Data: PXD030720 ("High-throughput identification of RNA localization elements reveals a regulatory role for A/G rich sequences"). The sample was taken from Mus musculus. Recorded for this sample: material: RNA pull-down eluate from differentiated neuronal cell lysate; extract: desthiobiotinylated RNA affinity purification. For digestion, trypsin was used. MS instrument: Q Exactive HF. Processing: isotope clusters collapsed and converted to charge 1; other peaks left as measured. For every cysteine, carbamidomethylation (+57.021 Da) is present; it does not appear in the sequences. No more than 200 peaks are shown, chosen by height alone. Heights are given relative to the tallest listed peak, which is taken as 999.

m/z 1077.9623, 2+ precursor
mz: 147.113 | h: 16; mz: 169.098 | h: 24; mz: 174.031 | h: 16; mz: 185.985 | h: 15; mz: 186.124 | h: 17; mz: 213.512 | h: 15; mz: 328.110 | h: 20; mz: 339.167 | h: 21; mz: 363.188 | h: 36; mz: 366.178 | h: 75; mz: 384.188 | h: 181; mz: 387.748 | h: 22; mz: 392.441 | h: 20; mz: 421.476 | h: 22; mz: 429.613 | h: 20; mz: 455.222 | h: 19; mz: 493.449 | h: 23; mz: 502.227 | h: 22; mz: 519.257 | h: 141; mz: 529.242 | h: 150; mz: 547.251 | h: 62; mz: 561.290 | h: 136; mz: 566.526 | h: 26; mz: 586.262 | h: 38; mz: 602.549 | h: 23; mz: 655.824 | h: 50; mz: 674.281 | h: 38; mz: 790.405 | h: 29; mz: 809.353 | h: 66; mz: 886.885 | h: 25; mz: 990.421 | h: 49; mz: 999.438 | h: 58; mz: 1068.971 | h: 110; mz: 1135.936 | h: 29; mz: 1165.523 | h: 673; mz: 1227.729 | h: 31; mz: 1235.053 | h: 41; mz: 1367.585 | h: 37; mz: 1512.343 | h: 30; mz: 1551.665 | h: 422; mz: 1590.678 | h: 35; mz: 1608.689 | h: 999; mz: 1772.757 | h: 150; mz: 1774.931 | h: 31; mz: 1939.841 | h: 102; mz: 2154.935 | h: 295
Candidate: TGGPAYGPSSDPSTASETESEK
Confidence: high, 90%
Mods: none; Calculated mass: 2153.9237 Da; Precursor mass error: -6.3 ppm; Species: Mus musculus; Neutral mass: 2153.910 Da
Annotation:
147.113	y1
169.098	internal-PA
363.188	y3
366.178	b5-H2O
384.188	b5
519.257	a6
529.242	b6-H2O
547.251	b6
586.262	b7-H2O
809.353	y7
990.421	b11
1068.971	p-H2O 2+
1165.523	y11
1367.585	y13
1551.665	y15
1590.678	y16-H2O
1608.689	y16
1939.841	y19
2154.935	p